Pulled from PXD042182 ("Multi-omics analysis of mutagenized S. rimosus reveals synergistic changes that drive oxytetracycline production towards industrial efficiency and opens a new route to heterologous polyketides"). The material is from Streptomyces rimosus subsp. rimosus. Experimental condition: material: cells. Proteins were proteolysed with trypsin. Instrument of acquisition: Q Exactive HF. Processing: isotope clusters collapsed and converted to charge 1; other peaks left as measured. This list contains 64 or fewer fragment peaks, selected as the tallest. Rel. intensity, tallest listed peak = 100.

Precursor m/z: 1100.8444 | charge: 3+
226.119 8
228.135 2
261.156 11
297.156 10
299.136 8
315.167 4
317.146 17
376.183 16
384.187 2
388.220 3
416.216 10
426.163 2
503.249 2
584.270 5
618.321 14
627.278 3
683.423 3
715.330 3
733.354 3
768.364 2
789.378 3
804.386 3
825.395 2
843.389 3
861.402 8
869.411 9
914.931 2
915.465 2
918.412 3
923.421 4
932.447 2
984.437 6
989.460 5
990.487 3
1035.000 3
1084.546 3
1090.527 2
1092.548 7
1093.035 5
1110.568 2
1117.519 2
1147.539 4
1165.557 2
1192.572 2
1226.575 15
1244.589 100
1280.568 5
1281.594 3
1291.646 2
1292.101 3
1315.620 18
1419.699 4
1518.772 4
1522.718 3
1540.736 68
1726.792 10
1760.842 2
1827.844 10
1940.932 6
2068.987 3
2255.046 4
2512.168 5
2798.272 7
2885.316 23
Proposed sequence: TSQVSSQAEQADGALTGEPQAPGTGAGADGGKN(deam)GGK, probability 0.99
Chemical formula: C132H214N42O57
Intensity explained: 83%
Taxon: Streptomyces rimosus
Order taken from the database: T1-Q3, S6-Q7, G13-A14, G17-E18, P19-Q20, G30-K32, G34-K36
Annotation:
int PQ	226.119
int QV	228.135
y3	261.156
int PQA	297.156
b3-H2O	299.136
int SQV	315.167
b3	317.146
y4	376.183
int PGTGA	384.187
a4	388.220
b4	416.216
b5	503.249
y7	618.321
y8-H2O	715.330
y8	733.354
b8	789.378
y9	804.386
y10-H2O	843.389
y10	861.402
b9	918.412
y11	932.447
y12	989.460
y24++	1035.000
y13	1090.527
b11	1117.519
y14	1147.539
y15-H2O	1226.575
y15	1244.589
y29++	1292.101
y16	1315.620
y18-H2O	1522.718
y18	1540.736
y20	1726.792
y21	1827.844
y22	1940.932
y24	2068.987
y26	2255.046
y28	2512.168
y31	2798.272
y32	2885.316